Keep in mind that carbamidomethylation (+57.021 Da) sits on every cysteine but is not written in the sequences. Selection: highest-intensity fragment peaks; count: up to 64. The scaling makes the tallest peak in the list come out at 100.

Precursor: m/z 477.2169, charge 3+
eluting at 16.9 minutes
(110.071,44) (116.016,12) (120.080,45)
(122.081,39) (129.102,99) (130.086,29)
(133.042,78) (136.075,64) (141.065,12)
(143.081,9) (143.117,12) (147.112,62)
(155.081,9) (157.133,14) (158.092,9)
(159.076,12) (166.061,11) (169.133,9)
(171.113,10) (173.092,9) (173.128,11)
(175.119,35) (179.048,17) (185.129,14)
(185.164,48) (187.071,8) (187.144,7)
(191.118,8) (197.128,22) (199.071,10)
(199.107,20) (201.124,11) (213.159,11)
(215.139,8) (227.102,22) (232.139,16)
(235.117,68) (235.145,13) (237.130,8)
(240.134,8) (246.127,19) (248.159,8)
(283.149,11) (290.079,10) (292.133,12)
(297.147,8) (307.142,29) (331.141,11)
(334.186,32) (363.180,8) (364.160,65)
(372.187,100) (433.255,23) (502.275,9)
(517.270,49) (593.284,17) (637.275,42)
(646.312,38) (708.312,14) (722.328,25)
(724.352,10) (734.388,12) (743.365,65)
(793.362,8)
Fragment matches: 110.071: Imm-H | 129.102: y1-H2O | 130.086: y1-NH3 | 133.042: Imm-C(cam) | 147.112: y1 | 235.117: b2 | 297.147: b5 2+ | 307.142: y2 | 331.141: int(CIG) | 334.186: b3 | 364.160: y3 | 433.255: b4 | 593.284: b5 | 637.275: y5 | 708.312: y6 | 722.328: b6 | 793.362: b7
Top candidate: PHVVCEACIGCK, probability 99%
Mods: only the fixed ones | Chemical formula: C58H96N18O18S3 | Calculated mass: 1428.6312 Da | Intensity explained: 41% | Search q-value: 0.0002

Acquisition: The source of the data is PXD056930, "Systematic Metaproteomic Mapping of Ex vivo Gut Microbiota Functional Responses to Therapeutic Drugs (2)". Experimental condition: organism: human gut metagenome; material: feces (ex vivo cultured gut microbiota). The proteins underwent trypsin digestion. Peptides were fragmented with HCD and the spectra were recorded on Orbitrap Exploris 480.